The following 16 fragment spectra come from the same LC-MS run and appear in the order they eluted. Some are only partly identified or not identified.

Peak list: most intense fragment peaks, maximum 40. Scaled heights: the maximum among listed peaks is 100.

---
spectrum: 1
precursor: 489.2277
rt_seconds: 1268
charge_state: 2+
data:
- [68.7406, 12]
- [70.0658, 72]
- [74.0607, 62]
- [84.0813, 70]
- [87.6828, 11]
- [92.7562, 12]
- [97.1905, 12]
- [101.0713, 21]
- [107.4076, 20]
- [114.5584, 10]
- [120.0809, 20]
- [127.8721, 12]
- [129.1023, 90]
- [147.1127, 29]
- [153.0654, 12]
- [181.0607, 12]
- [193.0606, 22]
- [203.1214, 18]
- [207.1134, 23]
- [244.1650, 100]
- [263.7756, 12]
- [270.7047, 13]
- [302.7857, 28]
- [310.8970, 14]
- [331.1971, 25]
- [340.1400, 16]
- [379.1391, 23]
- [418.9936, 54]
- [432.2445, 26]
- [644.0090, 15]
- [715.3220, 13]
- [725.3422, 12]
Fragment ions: no ion series assigned
Top hit: unknown
Measured neutral mass: 976.441 Da

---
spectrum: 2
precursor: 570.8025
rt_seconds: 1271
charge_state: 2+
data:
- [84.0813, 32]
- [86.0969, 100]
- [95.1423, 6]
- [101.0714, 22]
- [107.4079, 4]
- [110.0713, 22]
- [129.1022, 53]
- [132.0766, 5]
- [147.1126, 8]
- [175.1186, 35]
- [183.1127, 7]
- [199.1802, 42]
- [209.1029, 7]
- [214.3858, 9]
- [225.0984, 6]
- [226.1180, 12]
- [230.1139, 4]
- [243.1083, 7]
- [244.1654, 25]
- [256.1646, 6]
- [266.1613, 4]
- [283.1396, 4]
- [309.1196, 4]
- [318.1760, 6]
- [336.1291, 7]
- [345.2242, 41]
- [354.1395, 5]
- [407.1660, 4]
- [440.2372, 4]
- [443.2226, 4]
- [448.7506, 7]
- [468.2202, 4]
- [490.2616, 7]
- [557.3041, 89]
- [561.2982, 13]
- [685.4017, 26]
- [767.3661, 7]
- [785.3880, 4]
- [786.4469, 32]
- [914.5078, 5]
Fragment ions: 84.08 -> immonium K-NH3, 86.10 -> immonium L/I, 110.07 -> immonium H, 129.10 -> y1-H2O, 147.11 -> y1, 199.18 -> a2, 230.11 -> int TAG, 243.11 -> int AGN, 318.18 -> y3, 336.13 -> int ESH-H2O, 354.14 -> int ESH, 490.26 -> y5, 561.30 -> y6, 785.39 -> y8
Top hit: LLESHATAGNK (leaning, 75%)
Measured neutral mass: 1139.590 Da

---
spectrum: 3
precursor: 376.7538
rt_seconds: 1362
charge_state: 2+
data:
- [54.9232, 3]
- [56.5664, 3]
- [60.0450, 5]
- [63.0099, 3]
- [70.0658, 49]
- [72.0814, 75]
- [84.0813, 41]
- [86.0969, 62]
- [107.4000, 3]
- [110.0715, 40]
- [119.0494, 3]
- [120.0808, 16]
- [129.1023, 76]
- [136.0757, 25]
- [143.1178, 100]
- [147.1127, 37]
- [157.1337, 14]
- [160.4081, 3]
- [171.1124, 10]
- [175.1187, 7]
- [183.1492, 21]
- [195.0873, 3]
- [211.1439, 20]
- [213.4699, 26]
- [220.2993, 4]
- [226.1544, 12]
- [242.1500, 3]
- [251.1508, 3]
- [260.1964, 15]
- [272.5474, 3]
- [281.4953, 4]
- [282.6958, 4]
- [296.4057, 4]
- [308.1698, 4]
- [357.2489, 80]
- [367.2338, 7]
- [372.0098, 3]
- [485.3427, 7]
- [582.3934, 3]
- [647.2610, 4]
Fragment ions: 70.07 -> immonium P, 84.08 -> immonium K-NH3, 86.10 -> immonium L/I, 129.10 -> y1-H2O, 143.12 -> a2, 147.11 -> y1, 171.11 -> b2, 183.15 -> int LP-CO, 211.14 -> int LP, 226.15 -> y2-H2O, 357.25 -> y3, 485.34 -> y4, 582.39 -> y5
Top hit: LGPKLPK (tentative, 45%)
Measured neutral mass: 751.493 Da

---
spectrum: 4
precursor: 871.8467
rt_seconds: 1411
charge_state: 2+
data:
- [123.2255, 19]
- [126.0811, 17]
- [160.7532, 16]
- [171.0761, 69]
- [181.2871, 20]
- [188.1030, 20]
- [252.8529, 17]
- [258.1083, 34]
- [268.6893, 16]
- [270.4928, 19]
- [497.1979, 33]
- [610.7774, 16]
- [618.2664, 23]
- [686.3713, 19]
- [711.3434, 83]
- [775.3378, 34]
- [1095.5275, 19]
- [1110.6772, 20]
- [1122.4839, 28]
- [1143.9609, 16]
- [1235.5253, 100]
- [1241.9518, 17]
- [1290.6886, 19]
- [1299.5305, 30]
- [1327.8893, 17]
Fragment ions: no ion series assigned
Top hit: no confident match
Measured neutral mass: 1741.679 Da

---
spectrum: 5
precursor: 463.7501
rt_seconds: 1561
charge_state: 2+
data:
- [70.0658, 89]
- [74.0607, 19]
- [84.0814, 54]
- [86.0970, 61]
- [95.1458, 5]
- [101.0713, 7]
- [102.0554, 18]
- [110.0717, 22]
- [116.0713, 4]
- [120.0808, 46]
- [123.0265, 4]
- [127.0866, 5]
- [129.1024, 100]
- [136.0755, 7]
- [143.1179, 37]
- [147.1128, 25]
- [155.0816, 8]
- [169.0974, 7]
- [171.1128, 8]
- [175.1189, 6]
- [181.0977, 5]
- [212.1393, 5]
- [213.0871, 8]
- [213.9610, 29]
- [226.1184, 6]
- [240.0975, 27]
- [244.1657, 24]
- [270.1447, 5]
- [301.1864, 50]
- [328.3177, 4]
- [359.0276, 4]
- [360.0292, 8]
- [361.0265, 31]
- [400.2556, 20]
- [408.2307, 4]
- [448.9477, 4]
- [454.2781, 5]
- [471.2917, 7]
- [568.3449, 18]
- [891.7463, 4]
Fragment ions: 70.07 -> immonium P, 74.06 -> immonium T, 84.08 -> immonium K-NH3, 101.07 -> immonium Q, 102.06 -> a1, 129.10 -> y1-H2O, 147.11 -> y1, 240.10 -> b2-H2O, 244.17 -> y2, 270.14 -> int TPA, 301.19 -> y3, 400.26 -> y4, 471.29 -> y5, 568.34 -> y6
Top hit: EQTPAVGPK (confident, 98%)
Intensity explained: 58%
Backbone bonds with an ion: 6 of 8
Protein match: Bud site selection protein 27 (BUD27, P43573)
Measured neutral mass: 925.486 Da

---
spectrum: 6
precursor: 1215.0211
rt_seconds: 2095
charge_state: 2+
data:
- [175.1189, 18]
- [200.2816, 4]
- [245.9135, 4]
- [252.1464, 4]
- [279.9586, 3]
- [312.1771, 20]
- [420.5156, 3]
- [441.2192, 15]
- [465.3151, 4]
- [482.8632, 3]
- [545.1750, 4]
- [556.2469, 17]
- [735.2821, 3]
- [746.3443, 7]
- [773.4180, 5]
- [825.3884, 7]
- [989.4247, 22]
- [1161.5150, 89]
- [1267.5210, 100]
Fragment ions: no ion series assigned
Top hit: no confident match
Measured neutral mass: 2428.028 Da

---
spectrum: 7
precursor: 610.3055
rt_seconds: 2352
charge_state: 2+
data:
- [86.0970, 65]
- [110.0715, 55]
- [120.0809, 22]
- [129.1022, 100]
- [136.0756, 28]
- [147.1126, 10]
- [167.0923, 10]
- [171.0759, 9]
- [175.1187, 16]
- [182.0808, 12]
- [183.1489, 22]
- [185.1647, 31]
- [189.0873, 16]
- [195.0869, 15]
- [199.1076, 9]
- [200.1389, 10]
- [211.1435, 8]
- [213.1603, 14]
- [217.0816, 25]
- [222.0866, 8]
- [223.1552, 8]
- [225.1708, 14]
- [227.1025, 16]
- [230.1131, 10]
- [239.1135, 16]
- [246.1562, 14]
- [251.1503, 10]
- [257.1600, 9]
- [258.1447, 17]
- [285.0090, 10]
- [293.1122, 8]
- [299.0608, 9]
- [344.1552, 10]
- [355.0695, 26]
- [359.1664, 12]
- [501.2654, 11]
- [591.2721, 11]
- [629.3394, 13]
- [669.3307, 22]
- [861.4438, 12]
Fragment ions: 86.10 -> immonium L/I, 110.07 -> immonium H, 120.08 -> immonium F, 129.10 -> y1-H2O, 136.08 -> immonium Y, 147.11 -> y1, 239.11 -> b2, 257.16 -> y2-H2O, 258.14 -> y2-NH3, 501.27 -> y4
Top hit: THGFYIPEQK (tentative, 50%)
Measured neutral mass: 1218.596 Da

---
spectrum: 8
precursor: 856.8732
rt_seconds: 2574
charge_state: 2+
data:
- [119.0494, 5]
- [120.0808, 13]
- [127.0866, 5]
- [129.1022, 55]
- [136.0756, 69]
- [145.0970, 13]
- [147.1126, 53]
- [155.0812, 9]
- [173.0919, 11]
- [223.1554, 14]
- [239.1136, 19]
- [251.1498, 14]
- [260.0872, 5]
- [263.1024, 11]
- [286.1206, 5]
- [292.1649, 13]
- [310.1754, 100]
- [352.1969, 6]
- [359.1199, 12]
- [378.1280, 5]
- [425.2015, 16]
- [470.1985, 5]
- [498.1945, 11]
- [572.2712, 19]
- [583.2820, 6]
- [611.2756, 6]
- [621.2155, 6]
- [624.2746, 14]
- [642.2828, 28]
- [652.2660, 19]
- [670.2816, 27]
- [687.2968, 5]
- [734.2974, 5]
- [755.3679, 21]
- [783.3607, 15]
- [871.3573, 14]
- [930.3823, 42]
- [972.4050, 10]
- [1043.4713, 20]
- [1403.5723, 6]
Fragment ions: no ion series assigned
Top hit: unassigned
Measured neutral mass: 1711.732 Da

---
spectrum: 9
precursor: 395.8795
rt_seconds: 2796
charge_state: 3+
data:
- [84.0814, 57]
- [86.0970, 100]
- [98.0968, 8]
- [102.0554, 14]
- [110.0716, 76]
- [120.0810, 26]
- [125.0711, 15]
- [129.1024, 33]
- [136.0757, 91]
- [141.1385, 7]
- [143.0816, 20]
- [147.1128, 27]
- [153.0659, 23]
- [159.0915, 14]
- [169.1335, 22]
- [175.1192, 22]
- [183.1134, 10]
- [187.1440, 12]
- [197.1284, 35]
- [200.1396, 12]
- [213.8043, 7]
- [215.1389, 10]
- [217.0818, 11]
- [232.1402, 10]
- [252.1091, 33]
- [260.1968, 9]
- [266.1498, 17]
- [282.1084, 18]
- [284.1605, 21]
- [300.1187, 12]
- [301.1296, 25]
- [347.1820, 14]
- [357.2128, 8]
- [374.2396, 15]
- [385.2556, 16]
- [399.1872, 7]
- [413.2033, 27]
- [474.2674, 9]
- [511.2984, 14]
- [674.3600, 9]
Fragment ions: no ion series assigned
Top hit: none found
Measured neutral mass: 1184.617 Da

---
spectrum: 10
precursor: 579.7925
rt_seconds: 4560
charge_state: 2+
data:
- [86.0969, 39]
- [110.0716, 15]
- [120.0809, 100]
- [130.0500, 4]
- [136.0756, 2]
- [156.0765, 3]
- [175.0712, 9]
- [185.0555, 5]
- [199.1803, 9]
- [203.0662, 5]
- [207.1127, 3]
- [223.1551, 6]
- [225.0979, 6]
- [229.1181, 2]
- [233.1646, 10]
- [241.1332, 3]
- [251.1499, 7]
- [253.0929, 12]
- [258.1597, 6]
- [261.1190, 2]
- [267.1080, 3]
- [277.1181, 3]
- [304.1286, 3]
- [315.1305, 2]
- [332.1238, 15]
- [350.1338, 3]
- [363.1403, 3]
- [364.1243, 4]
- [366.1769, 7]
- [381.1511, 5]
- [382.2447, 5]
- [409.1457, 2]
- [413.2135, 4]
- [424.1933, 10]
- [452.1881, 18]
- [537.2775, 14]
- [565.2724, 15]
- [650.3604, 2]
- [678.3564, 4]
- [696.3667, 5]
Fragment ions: no ion series assigned
Top hit: none found
Measured neutral mass: 1157.570 Da

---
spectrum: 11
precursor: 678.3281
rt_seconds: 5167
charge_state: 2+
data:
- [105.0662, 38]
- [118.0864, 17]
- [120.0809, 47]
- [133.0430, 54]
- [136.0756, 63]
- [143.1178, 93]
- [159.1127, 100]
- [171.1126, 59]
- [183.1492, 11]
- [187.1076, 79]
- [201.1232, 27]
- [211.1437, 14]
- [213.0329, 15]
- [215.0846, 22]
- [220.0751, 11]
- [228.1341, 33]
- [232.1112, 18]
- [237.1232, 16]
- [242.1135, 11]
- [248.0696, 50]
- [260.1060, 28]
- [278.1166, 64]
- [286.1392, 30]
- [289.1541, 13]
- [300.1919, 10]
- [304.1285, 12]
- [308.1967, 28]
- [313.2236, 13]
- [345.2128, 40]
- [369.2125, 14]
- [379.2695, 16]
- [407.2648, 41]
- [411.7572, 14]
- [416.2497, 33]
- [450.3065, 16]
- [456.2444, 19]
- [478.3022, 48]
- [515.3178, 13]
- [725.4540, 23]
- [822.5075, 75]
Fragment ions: no ion series assigned
Top hit: no reliable match
Measured neutral mass: 1354.642 Da

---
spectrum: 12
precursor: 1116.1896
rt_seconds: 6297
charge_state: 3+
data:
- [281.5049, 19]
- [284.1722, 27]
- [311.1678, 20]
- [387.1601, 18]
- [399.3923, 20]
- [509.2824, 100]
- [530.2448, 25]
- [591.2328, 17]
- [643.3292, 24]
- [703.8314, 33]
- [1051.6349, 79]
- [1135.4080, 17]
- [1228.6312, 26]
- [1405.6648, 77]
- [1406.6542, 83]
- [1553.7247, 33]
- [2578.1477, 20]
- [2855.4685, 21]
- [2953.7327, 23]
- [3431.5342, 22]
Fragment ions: no ion series assigned
Top hit: none found
Measured neutral mass: 3345.547 Da

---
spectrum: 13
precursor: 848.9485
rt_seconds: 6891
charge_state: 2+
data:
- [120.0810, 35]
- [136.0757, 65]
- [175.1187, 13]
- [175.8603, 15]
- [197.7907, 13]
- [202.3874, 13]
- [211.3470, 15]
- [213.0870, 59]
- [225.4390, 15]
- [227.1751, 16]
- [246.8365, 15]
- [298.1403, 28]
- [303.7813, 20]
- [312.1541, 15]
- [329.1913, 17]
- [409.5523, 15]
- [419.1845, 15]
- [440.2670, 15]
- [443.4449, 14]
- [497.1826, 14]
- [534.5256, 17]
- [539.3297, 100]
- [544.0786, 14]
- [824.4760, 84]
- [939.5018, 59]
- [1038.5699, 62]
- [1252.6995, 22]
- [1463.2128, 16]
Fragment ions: no ion series assigned
Top hit: no peptide assigned
Measured neutral mass: 1695.882 Da

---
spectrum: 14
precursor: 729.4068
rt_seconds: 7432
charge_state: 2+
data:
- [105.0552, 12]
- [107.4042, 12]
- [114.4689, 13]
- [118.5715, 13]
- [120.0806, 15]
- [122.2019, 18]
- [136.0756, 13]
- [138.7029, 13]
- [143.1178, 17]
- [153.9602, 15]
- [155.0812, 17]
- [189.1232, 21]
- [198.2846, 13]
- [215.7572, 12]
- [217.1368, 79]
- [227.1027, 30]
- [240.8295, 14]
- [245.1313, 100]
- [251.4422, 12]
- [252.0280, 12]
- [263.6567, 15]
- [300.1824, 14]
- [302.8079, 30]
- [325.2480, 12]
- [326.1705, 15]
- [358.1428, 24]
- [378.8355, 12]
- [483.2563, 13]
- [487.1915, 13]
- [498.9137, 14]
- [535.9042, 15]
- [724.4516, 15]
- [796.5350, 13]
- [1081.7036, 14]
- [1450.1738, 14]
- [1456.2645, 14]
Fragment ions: no ion series assigned
Top hit: none found
Measured neutral mass: 1456.799 Da

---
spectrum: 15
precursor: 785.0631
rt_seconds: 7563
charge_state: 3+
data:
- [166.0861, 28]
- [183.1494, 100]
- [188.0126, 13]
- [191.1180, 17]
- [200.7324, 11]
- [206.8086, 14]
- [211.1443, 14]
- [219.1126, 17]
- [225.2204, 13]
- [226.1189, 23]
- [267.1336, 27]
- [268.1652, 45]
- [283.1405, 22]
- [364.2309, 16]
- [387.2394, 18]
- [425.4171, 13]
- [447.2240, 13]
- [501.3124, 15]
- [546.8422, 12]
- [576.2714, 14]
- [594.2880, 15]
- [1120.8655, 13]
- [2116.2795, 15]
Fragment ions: no ion series assigned
Top hit: unknown
Measured neutral mass: 2352.167 Da

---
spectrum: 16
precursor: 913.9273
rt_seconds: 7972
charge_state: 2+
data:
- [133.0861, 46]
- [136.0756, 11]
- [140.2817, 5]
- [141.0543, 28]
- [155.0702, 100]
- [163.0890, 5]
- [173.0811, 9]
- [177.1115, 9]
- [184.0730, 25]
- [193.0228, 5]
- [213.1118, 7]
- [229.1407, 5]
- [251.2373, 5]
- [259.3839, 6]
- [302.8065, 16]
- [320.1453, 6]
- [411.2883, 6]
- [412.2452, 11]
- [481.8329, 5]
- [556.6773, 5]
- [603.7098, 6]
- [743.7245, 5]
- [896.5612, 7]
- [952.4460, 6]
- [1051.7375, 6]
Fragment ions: no ion series assigned
Top hit: not identified
Measured neutral mass: 1825.840 Da

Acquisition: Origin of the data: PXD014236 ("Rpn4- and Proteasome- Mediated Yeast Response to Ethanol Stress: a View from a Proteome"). Origin (species): Saccharomyces cerevisiae. Baker's yeast strains (wild type, RPN4 deletion, and reduced-proteasome PRE1 promoter mutant) were exposed briefly to ethanol. The proteomes were compared to see how the ubiquitin-proteasome system and Rpn4 shape the ethanol stress response. Sample details: medium: YPD. The digesting enzyme was trypsin. Run on Q Exactive HF.